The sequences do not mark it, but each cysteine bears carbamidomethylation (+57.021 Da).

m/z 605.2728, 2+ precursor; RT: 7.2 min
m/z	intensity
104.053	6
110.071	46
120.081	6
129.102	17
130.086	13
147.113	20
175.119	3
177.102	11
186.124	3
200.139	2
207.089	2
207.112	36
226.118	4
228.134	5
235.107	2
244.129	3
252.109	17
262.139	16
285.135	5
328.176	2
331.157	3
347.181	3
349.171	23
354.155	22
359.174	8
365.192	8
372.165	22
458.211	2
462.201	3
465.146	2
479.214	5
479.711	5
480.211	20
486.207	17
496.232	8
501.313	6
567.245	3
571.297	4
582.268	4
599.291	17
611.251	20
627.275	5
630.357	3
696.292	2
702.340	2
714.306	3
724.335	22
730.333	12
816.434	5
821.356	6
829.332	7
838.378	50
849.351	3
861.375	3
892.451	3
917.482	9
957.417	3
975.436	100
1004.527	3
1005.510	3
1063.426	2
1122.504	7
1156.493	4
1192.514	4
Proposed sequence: SFHNLMMSDK - 99%
Modifications: none
Chemical formula: C51H80N14O16S2
Monoisotopic mass: 1208.5318 Da
Bond coverage: 9 of 9
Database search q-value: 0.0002
Residues whose order the peaks leave open: none
Annotation: 975.436: y8+; 838.378: y7+; 110.071: Imm-H; 207.112: a2+; 349.171: y3+; 354.155: b3-H2O+; 372.165: b3+; 724.335: y6+; 147.113: y1+; 480.211: y4+; 611.251: y5+; 599.291: b5+; 129.102: y1-H2O+; 486.207: b4+; 252.109: internal HN; 262.139: y2+; 130.086: y1-NH3+; 730.333: b6+; 496.232: internal HNLM; 359.174: internal NLM; 365.192: internal HNL; 1122.504: y9+; 104.053: Imm-M; 821.356: y7-NH3+; 120.081: Imm-F; 479.711: y8-NH3++; 228.134: internal NL; 479.214: y8-H2O++; 285.135: internal FH; 571.297: a5+; 582.268: b5-NH3+; 861.375: b7+; 462.201: y4-H2O+; 957.417: y8-H2O+; 244.129: y2-H2O+; 331.157: y3-H2O+; 1063.426: b9+; 465.146: internal MMSD; 458.211: a4+; 702.340: a6+; 200.139: internal NL-CO; 235.107: b2+

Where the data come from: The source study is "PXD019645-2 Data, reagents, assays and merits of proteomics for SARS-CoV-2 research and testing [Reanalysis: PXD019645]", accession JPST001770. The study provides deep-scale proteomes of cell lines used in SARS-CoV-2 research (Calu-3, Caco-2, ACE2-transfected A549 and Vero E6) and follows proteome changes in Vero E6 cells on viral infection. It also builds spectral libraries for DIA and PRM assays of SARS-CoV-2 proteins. For digestion, trypsin was used. Measurements were performed with Orbitrap Fusion Lumos as the instrument.